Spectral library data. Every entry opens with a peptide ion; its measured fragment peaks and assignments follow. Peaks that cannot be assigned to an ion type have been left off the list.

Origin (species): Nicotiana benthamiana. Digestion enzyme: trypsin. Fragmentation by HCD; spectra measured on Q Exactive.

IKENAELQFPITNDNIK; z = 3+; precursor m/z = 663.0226
183.149	21	internal PI-CO
197.128	5	internal IT-H2O
211.144	9	internal PI
215.139	10	internal IT
242.149	9	internal LQ
374.240	6	y3+
448.746	6	y8-H2O++
457.750	36	y8++
531.288	7	y9++
603.309	11	y5+
655.303	7	internal PITNDN
668.326	6	b6-NH3+
685.350	21	b6+
704.356	59	y6+
798.437	16	b7+
817.441	24	y7+
897.471	8	y8-NH3+
908.476	10	b8-H2O+
914.493	100	y8+
926.494	38	b8+
1061.562	19	y9+
1073.560	15	b9+
Match probability: 0.99